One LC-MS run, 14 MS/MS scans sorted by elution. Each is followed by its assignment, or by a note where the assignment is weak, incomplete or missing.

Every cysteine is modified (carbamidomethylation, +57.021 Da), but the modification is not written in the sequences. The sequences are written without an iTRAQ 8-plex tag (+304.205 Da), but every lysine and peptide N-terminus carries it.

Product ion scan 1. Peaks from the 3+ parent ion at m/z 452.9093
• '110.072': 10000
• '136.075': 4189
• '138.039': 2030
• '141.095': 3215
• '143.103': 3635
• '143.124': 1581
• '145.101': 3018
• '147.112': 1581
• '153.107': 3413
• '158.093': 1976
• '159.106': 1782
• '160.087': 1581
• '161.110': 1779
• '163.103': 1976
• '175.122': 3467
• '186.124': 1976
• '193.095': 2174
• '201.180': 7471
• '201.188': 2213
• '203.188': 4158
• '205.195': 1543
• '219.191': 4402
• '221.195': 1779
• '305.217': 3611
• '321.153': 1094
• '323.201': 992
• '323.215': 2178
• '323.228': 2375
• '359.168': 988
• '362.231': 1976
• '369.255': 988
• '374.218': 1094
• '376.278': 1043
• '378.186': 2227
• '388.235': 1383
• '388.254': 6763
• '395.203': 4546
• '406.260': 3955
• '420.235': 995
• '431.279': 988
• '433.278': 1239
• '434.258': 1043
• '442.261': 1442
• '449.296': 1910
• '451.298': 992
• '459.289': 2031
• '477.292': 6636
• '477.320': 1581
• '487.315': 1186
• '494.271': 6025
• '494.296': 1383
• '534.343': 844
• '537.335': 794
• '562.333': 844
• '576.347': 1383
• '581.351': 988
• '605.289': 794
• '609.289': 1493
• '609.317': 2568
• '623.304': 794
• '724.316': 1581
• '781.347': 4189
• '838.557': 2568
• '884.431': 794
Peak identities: imm(Y) 136.075; y1-NH3 158.093; y1 175.122; y2-NH3 321.153; y3 395.203; b1 406.260; a2 449.296; b2-H2O 459.289; b2 477.292; y4 494.271; y5 609.289
Best match: TAVGNDVGYR selected as M+1
Certainty: 80%
Also possible: TAVGN[Deamidated]DVGYR (15%)
The 1 Da shift has two readings: isotope or deamidation.

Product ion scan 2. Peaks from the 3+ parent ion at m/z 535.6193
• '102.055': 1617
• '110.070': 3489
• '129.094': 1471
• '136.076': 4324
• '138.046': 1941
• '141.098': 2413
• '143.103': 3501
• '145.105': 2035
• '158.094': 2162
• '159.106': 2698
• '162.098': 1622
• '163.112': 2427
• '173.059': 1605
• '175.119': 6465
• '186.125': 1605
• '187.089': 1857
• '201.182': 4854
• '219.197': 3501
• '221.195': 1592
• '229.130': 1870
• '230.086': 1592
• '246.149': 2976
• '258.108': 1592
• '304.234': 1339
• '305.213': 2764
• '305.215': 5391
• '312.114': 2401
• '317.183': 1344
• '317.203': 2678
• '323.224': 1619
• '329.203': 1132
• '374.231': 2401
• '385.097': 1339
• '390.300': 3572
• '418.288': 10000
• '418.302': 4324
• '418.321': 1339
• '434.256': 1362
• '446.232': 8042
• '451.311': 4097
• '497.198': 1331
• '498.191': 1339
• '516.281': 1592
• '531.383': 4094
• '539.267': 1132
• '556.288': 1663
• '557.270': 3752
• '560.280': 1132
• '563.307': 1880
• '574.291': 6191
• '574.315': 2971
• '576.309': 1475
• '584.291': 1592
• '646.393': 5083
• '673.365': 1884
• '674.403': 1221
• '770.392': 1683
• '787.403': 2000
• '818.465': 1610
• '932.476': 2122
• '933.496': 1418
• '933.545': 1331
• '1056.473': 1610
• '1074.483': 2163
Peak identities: imm(E) 102.055; y1-NH3 158.094; y1 175.119; y2-NH3 229.130; cleaved tag 305.213; a1 390.300; b1 418.302; y4 446.232; b2 531.383; y5-H2O 556.288; y5-NH3 557.270; y5 574.291; y6 673.365; y7-NH3 770.392; y7 787.403; b5 818.465; y10-H2O 1056.473; y10 1074.483
Best match: IIN[Deamidated]GDNVQEAAR
Certainty: 90%
Formula: C60[13C]7H113N20[15N]O24; Bond coverage: 7 of 11; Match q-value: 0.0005

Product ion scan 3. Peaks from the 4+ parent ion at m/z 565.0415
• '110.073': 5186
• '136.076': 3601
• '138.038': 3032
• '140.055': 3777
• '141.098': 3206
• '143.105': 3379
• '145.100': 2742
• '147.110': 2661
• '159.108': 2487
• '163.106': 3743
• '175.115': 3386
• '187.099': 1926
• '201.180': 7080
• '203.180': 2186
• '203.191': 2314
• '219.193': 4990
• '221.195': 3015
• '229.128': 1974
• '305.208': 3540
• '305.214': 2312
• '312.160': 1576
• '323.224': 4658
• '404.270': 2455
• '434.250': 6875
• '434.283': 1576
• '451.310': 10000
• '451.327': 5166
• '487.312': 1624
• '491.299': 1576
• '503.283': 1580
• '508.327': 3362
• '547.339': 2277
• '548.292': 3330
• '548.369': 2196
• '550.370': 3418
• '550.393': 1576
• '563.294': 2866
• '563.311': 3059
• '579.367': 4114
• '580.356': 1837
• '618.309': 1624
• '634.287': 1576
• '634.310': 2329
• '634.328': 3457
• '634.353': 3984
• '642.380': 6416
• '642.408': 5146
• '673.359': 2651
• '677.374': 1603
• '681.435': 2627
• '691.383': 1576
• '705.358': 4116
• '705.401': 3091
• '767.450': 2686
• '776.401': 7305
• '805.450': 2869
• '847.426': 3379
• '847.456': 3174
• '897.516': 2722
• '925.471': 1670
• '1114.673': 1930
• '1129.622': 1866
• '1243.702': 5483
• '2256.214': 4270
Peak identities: cleaved tag 305.208; b1 434.250; y1-NH3 434.283; y1 451.310; y2 550.393; b2 563.294; b3 634.328; a4 677.374; y3 681.435; b4 705.358; b5 776.401; b6 847.456
Best match: EEAAAAAQDGN[Deamidated]GSVMVK
Certainty: 50%
Also possible: EEAAAAAQDGNGSVMVK selected as M+1 (35%)
The 1 Da shift has two readings: isotope or deamidation.

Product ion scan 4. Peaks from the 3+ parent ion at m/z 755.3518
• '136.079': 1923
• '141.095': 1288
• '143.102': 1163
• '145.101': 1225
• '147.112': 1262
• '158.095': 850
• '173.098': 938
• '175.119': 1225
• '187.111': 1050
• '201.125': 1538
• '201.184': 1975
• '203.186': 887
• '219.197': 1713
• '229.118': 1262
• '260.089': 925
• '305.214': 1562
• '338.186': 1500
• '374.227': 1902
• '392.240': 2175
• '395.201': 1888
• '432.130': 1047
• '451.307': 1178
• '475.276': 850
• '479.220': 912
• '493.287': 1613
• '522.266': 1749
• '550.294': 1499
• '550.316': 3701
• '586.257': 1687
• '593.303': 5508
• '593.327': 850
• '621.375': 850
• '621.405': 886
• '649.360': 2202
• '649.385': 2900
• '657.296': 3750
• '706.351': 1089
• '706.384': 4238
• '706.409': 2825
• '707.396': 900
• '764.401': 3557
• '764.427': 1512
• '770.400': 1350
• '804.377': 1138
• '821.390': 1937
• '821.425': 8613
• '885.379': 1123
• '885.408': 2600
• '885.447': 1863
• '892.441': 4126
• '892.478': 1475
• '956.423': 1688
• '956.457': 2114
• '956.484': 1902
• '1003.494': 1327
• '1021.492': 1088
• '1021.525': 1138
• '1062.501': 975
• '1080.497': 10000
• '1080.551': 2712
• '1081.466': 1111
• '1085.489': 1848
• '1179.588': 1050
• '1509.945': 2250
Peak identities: imm(Y) 136.079; y1-NH3 158.095; y1 175.119; internal-VE 229.118; internal-DGS 260.089; cleaved tag 305.214; y2 338.186; b1 392.240; b2-H2O 475.276; b2 493.287; y4-CH4SO 522.266; b3 550.316; y4 586.257; y5-CH4SO 593.303; b4 649.385; y5 657.296; y6-CH4SO 706.384; b5 764.401; y6 770.400; b6 821.425; y7 885.408; y8 956.457; y9-CH4SO 1021.492; b9-H2O 1062.501; b9 1080.497; y9 1085.489; b10 1179.588
Best match: STGVDGSGDVEAN[Deamidated]LATM[Oxidation]YR
Certainty: 90%
Formula: C86[13C]7H150N25[15N]O37S; Bond coverage: 15 of 18; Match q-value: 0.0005

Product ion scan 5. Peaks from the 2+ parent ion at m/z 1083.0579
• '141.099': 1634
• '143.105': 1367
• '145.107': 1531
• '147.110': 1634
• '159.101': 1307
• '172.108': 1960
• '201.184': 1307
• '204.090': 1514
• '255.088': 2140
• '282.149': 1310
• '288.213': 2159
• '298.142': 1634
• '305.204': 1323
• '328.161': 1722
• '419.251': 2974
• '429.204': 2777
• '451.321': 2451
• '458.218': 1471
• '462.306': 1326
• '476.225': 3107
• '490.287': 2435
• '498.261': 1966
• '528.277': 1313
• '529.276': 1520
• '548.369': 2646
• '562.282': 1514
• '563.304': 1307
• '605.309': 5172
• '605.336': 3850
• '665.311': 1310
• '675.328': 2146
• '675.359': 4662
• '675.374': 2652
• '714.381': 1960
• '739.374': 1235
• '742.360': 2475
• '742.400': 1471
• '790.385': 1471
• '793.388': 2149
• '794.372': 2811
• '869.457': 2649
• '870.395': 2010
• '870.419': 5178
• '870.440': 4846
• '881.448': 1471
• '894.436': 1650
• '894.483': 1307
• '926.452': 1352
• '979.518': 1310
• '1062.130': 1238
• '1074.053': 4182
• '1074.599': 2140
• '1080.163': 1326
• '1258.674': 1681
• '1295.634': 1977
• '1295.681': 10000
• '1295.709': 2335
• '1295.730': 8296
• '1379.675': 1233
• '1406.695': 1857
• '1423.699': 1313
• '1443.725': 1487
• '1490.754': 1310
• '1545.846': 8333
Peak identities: b1 419.251; y3-NH3 458.218; a2 462.306; b2 490.287; y4 562.282; b3 605.309; y5 675.359; y6 790.385; b5 870.440; precursor-H2O 2+ 1074.053; b9-H2O 1258.674; y11 1295.709
Best match: NAN[Deamidated]HQPPVLVDLSWNR
Certainty: 60%

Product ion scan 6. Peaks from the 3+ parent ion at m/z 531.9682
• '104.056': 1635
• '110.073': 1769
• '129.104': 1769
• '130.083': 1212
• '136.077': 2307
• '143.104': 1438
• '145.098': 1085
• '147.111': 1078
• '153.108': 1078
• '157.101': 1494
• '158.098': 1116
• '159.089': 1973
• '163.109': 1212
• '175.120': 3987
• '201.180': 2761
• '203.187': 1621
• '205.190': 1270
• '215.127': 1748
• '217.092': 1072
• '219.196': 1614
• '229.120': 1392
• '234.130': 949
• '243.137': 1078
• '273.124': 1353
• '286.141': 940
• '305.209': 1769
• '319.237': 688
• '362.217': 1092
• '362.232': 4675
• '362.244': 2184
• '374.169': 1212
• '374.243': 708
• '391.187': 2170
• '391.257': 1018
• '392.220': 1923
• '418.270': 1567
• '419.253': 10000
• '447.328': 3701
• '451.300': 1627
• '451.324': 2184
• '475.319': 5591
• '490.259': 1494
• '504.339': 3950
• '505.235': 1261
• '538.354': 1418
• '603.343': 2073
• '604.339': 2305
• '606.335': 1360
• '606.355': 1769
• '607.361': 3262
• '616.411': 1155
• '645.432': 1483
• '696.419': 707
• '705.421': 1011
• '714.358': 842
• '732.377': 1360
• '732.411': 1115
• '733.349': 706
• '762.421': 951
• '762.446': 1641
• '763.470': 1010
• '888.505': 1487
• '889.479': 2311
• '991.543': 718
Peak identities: y1 175.120; cleaved tag 305.209; b1 362.232; y3-NH3 374.169; y3 391.187; a2 447.328; b2 475.319; y4 490.259; y5 603.343; b3 606.355; b3 isotope 607.361; b4 705.421; y6 732.377; b5 762.446
Best match: GLMVGVELVTDR selected as M+1
Certainty: 99%
Formula: C62[13C]7H121N18[15N]O21S; Bond coverage: 10 of 11; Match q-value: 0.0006

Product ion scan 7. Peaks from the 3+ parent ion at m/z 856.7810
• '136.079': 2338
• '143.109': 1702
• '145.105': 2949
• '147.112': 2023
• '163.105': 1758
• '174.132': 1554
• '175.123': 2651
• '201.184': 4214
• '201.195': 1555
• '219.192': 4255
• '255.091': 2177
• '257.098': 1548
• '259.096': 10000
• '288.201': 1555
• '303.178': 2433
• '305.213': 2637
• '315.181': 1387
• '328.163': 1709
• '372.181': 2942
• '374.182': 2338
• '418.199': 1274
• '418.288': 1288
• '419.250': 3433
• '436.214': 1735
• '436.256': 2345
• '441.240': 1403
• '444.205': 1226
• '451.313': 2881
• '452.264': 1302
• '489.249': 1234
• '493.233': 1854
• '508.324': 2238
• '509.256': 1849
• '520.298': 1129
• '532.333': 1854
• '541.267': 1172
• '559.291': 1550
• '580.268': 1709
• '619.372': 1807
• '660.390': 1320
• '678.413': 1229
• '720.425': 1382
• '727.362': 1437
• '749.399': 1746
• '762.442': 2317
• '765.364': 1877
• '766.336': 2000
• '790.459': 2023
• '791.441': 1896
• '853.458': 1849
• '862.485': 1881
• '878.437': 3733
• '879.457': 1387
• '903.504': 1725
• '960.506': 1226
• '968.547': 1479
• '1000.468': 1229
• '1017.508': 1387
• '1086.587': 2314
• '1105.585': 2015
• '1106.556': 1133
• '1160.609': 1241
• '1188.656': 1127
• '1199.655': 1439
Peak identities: cleaved tag 305.213; b1 436.256; y5 493.233; y6 580.268; y8 765.364; y9 878.437; b8-H2O 1086.587; b9-H2O 1199.655
Best match: MSGPILNSLSSANILGQSSGSSR selected as M+1
Certainty: 35%
Also possible: MSGPILNSLSSAN[Deamidated]ILGQSSGSSR (15%); MSGPILN[Deamidated]SLSSANILGQSSGSSR (5%)
The 1 Da shift has two readings: isotope or deamidation.

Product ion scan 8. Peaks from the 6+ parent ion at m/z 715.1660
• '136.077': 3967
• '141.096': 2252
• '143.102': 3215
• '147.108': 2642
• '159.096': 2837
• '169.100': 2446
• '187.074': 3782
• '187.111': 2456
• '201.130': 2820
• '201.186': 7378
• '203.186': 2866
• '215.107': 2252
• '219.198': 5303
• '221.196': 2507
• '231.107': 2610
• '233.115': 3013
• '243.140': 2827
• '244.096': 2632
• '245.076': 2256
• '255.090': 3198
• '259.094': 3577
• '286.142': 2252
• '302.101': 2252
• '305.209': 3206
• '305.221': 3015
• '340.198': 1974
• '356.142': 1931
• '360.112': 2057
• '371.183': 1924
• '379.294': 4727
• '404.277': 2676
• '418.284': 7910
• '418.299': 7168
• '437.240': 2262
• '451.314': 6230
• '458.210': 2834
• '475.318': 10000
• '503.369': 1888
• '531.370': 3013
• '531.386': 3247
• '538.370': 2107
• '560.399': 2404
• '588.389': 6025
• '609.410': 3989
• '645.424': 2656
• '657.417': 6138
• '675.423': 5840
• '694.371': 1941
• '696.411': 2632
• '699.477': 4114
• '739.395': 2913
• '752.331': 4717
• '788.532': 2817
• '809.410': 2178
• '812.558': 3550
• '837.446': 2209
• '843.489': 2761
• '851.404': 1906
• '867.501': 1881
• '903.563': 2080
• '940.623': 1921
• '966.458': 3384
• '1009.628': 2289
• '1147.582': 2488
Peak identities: y2-H2O 215.107; y2 233.115; b1 418.299; b2 475.318; a3 560.399; b4-H2O 657.417; b4 675.423; b5 788.532; b6 903.563
Best match: LGLSIDEDAGDVDADMPPLEEADVDAEGSKMEEVD selected as M+1
Certainty: 60%

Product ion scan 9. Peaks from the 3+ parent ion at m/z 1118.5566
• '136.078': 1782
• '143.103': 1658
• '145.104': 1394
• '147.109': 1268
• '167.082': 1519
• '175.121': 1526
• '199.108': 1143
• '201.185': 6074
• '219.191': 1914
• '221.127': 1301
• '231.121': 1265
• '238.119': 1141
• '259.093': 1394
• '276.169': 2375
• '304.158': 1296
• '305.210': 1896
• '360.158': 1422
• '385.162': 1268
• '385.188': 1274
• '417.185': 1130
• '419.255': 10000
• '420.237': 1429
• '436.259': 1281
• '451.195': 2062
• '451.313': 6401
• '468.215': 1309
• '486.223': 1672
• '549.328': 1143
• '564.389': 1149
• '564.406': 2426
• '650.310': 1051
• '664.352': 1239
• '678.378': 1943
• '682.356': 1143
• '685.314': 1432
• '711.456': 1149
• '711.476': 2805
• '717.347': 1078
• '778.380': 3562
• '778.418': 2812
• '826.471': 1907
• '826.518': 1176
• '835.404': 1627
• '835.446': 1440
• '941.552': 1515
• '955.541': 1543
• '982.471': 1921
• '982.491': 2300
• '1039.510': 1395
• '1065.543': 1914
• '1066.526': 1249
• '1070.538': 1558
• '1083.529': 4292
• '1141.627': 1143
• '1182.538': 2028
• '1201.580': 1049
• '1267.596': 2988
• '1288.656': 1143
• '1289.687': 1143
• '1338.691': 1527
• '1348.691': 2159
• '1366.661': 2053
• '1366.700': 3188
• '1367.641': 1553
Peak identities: cleaved tag 305.210; internal-PFD 360.158; b1 419.255; y1 451.313; internal-PTGET 486.223; y2 564.406; y3 711.476; b4 778.418; y5 955.541; b6 982.491; b7-H2O 1065.543; b7-NH3 1066.526; b7 1083.529; y7 1141.627; y8 1288.656; a10 1338.691; b10-H2O 1348.691; b10 1366.700
Best match: NPFDGFTPSVPTGETLTFADEN[Deamidated]FIK
Certainty: 90%
Formula: C140[13C]14H229N33[15N]2O48; Bond coverage: 11 of 24; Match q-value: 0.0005

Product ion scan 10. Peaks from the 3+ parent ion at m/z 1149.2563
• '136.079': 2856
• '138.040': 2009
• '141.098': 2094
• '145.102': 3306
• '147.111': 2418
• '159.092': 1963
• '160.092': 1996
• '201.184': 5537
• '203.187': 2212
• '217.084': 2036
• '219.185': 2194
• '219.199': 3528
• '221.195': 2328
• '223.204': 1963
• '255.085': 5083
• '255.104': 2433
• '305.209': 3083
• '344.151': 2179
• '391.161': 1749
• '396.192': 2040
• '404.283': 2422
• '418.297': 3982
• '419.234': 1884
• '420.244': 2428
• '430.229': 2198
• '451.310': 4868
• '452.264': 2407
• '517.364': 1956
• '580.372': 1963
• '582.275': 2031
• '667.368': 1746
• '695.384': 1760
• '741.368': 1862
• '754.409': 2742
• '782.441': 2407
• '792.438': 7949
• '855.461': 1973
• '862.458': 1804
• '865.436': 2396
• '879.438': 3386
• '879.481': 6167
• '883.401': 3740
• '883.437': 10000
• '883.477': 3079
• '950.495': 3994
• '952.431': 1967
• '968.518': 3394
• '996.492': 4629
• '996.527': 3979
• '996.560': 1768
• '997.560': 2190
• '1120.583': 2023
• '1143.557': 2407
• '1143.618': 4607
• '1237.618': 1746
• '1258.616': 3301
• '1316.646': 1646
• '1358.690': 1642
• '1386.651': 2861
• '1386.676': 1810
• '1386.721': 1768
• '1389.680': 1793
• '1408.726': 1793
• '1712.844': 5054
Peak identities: cleaved tag 305.209; internal-FDQ 391.161; y1 451.310; y2 580.372; b3 667.368; y3 695.384; b4 754.409; y4 792.438; y5-NH3 862.458; b5-H2O 865.436; y5 879.481; b5 883.437; y6 950.495; b6 996.527; b7 1143.618; b8 1258.616; a9 1358.690; b9 1386.676; b12 1712.844
Best match: FSQSEIFDQLNVGVVLDEGLASPDEK selected as M+1
Certainty: 75%
Also possible: FSQSEIFDQLN[Deamidated]VGVVLDEGLASPDEK (25%)
The 1 Da shift has two readings: isotope or deamidation.

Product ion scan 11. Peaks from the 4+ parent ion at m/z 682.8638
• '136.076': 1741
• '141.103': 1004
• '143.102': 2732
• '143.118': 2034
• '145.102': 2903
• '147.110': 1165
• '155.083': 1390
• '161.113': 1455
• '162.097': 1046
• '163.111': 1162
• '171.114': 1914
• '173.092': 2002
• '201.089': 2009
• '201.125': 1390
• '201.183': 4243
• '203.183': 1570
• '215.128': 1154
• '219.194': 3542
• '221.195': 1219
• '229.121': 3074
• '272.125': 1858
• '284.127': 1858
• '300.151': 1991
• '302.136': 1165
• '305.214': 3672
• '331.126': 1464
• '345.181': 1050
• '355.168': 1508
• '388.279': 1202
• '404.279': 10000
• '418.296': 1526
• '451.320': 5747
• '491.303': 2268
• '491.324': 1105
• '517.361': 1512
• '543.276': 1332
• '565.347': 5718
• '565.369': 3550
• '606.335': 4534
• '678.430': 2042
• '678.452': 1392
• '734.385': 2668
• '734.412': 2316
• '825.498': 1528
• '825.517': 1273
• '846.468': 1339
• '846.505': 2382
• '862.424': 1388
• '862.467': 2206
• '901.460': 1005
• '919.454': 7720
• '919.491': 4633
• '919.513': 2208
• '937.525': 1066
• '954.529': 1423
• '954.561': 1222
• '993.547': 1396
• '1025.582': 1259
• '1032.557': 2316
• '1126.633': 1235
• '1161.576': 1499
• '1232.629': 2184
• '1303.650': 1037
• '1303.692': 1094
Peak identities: internal-EAA 272.125; internal-EAT 302.136; cleaved tag 305.214; internal-SN[Deamidated]Q 331.126; b1 404.279; y1 451.320; b2 491.303; y2 565.369; b3 606.335; y3 678.452; b4 734.385; y4 825.517; b5 862.467; b6-H2O 901.460; b6 919.491; y5-NH3 937.525; y5 954.561; y6 1025.582; b7 1032.557; y7 1126.633; b9 1232.629; b10 1303.692
Best match: VSN[Deamidated]QQGLEAAVEATAEFLNK
Certainty: 95%
Formula: C105[13C]14H194N30[15N]2O40; Bond coverage: 16 of 19; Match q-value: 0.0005

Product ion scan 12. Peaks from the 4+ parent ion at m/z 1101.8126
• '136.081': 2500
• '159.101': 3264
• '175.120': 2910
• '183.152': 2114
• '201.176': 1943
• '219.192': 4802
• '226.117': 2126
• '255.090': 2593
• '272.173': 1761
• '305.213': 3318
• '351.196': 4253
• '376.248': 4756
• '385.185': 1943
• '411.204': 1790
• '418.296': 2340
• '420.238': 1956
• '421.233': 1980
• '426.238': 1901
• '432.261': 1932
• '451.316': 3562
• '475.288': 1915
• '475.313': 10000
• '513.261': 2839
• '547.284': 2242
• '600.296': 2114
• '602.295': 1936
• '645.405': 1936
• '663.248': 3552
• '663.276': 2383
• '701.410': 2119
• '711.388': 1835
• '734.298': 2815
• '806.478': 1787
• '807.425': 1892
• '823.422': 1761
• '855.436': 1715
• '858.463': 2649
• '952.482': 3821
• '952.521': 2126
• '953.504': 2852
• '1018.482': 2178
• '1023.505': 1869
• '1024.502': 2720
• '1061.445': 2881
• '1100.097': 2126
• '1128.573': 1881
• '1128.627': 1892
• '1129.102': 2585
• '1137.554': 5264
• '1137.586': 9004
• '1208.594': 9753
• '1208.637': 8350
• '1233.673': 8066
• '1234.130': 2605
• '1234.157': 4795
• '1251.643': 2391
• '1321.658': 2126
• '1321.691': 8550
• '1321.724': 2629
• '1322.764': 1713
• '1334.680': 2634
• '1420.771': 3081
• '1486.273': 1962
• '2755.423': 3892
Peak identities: y1 175.120; internal-GPA 226.117; cleaved tag 305.213; b1 376.248; y4 432.261; b2 475.313; b4 701.410; y7 855.436; y8 952.482; y16 2+ 1100.097; b8 1137.586; b9 1208.594; y19 2+ 1233.673; b10 1321.691; y21 2+ 1334.680; y22 2755.423
Best match: AVPEGTYDAIIVDSSDPIGPAQELFEKPFFESVAR selected as M+1
Certainty: 80%
Also possible: AVPEGTYDAIIVDSSDPIGPAQ[Deamidated]ELFEKPFFESVAR (5%)
The 1 Da shift has two readings: isotope or deamidation.

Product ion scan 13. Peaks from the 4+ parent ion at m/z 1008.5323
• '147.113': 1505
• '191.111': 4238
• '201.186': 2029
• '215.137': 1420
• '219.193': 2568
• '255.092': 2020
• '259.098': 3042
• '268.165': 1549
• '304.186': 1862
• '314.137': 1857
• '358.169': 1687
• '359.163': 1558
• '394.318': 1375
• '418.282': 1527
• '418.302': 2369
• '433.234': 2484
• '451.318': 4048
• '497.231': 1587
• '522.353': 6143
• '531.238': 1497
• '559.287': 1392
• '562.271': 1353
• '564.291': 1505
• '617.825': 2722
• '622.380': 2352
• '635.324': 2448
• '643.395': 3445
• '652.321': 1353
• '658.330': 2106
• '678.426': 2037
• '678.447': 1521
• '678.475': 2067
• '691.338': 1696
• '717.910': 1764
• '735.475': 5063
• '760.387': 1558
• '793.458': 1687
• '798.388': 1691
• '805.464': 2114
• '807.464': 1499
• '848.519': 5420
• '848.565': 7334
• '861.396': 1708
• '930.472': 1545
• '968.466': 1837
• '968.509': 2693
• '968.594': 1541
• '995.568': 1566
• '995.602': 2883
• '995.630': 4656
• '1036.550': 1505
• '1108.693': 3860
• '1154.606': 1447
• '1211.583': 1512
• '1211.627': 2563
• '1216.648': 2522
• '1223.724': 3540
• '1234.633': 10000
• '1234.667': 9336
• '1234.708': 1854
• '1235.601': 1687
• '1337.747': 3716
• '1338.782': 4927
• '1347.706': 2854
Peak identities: internal-PIG 268.165; b1 418.302; y1 451.318; y2 522.353; internal-PIGSGF 559.287; y9 2+ 617.825; b3 622.380; y4 678.447; b4 735.475; y5 793.458; b5 848.565; y15-H2O 2+ 930.472; b6 995.630; y7 1036.550; b7 1108.693; y9-H2O 1216.648; b8 1223.724; y9 1234.667
Best match: IFGLLFLDNPIGSGFSVAATTQEIPTDQN[Deamidated]GVAK selected as M+1
Certainty: 60%
Also possible: IFGLLFLDNPIGSGFSVAATTQEIPTDQDGVAK selected as M+1 (30%)

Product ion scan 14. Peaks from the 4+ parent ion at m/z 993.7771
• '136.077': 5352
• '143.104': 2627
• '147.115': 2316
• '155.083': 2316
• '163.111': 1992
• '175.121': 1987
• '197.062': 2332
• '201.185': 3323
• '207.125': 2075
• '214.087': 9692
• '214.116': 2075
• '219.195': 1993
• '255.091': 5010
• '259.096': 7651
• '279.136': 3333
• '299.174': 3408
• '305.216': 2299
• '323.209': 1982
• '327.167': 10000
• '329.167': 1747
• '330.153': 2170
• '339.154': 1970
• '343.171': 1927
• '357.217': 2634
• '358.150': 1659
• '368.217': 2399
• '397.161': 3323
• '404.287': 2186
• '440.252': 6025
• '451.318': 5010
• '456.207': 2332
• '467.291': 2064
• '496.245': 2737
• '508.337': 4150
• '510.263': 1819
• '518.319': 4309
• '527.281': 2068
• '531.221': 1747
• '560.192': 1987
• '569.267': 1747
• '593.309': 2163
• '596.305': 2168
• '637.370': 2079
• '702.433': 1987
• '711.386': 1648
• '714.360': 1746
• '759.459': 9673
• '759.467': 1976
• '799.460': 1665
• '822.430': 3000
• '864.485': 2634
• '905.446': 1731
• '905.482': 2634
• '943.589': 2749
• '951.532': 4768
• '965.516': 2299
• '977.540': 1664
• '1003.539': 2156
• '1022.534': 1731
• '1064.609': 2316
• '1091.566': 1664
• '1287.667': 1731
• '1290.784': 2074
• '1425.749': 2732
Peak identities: imm(Y) 136.077; y1 175.121; cleaved tag 305.216; b1 404.287; b2 518.319; b4 702.433; b5 759.467; b7 943.589; y8 977.540; y18-NH3 2+ 1022.534; y23 2+ 1287.667; y12 1425.749
Best match: VNLAGLAIGDGLTDPVTQVVTHAVN[Deamidated]AYYIGLINER
Certainty: 55%

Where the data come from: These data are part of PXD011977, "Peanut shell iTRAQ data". This sample is of Arachis hypogaea origin. The sample: run type: fraction series; material: shell; extract: high-pH reversed-phase peptide fraction; itraq channels: mixed treatment conditions. For digestion, trypsin was used. The peptides were measured on TripleTOF 5600.